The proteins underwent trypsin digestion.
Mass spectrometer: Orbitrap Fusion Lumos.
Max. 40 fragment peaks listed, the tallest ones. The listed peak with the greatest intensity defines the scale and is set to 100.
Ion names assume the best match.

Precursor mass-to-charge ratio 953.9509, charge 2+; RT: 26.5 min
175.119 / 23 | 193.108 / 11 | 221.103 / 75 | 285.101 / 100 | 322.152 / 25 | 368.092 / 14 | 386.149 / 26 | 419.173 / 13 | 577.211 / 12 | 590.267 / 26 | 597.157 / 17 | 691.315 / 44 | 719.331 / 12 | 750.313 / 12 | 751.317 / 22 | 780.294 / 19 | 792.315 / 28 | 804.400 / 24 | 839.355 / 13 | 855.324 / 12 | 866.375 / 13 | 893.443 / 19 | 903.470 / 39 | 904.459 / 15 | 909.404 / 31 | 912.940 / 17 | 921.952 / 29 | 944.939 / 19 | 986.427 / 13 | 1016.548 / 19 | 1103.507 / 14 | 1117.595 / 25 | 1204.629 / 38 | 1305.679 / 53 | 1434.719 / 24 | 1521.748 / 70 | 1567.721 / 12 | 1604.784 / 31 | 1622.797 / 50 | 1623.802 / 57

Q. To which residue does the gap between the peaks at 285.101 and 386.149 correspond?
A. Observed difference: 101.048. Matching residue: threonine (T). Residue mass: 101.048.

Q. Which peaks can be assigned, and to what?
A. 175.119 [y1]; 590.267 [y4]; 691.315 [y5]; 804.400 [y6]; 903.470 [y7]; 1016.548 [y8]; 1117.595 [y9]; 1204.629 [y10]; 1305.679 [y11]; 1434.719 [y12]; 1521.748 [y13]; 1622.797 [y14]; 285.101 [b2]; 386.149 [b3]; 1103.507 [b10]; 1604.784 [y14-18]; 221.103 [b2-64]; 322.152 [b3-64]; 986.427 [b9-18]; 921.952 [precursor-64(2+)]; 944.939 [precursor-18(2+)]; 1623.802 [y14+i]

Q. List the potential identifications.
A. {"M[+15.9949]HTSETSTIVITHYDR": "high"}

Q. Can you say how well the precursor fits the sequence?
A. Compared with the calculated m/z (953.9518), the error amounts to -1.0 ppm.

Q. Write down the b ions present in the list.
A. b2, b3 and b10.